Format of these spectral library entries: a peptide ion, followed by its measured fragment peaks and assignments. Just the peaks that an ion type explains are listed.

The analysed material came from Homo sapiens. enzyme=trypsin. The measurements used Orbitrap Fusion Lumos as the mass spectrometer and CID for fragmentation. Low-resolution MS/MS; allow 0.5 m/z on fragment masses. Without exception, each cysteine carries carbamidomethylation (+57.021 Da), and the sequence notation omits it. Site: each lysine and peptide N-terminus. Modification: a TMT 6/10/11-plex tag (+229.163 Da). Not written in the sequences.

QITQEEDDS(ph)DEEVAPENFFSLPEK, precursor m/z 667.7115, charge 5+
301.89 (32%) "y3^2"
376.27 (4%) "y1"
471.30 (9%) "b2"
479.84 (9%) "b6^2"
505.39 (5%) "y2"
572.33 (7%) "b3"
602.38 (46%) "y3"
700.35 (8%) "b4"
701.44 (2%) "b4 iso1"
719.09 (100%) "y10^2"
754.60 (27%) "y11^2"
815.95 (11%) "b12-H3PO4^2"
829.35 (5%) "b5"
830.43 (2%) "b5 iso1"
865.11 (33%) "b12^2"
905.85 (12%) "b13-H2O^2 or b13-NH3^2"
914.60 (34%) "b13^2"
950.09 (21%) "b14^2"
Assignment confidence: confident

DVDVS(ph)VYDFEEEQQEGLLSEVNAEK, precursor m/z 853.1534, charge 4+
376.27 (47%) "y1"
505.34 (100%) "y2"
506.26 (13%) "y2 iso1"
559.44 (22%) "b3 or y3-NH3"
576.60 (48%) "y3"
658.37 (36%) "b4"
673.36 (18%) "y4-NH3"
709.49 (19%) "y11^2"
789.39 (30%) "y5"
790.50 (11%) "y5 iso1"
837.59 (40%) "y13^2"
868.87 (19%) "b12^2"
902.05 (51%) "y14^2"
957.63 (16%) "y15-H2O^2"
996.97 (31%) "b14^2"
1031.34 (37%) "y16^2"
1087.47 (39%) "b7"
1090.43 (15%) "b16^2"
1097.48 (13%) "b17-H3PO4^2"
1104.73 (19%) "y17^2"
1146.71 (71%) "b17^2"
1154.17 (25%) "b18-H3PO4^2"
1202.55 (55%) "b8"
1349.59 (20%) "b9"
Assignment confidence: confident